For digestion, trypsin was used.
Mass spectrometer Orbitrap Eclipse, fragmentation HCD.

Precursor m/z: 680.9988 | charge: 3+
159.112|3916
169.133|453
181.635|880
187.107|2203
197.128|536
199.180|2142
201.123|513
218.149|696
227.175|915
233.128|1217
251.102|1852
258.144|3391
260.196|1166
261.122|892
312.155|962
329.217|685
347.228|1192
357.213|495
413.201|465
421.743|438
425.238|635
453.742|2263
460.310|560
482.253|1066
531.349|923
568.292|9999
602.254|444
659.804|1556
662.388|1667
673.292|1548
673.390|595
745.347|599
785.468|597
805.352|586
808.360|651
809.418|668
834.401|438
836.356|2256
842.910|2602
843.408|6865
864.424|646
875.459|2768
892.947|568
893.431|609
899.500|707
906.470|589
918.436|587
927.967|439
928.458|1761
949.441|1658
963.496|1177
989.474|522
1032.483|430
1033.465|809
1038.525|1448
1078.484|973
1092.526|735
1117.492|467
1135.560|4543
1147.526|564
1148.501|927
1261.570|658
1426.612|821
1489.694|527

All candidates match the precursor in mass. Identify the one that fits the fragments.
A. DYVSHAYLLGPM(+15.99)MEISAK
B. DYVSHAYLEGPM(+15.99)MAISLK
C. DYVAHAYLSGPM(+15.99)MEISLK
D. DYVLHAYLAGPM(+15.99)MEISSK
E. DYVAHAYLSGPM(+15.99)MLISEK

Select B (DYVSHAYLEGPM(+15.99)MAISLK). Matching b and y ions: 8 for A, 15 for B, 4 for C, 1 for D and 1 for E.

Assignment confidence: probable
Peak assignments: a2 = 251.10, y2 = 260.20, y3-H2O = 329.22, y3 = 347.23, y8-CH4SO 2+ = 421.74, y8 2+ = 453.74, y4 = 460.31, y9 2+ = 482.25, y5 = 531.35, b5 = 602.25, y6 = 662.39, b6 = 673.29, a7 = 808.36, y7 = 809.42, b7 = 836.36, y9-CH4SO = 899.50, y8 = 906.47, b8 = 949.44, y9 = 963.50, b9 = 1078.48, b10-H2O = 1117.49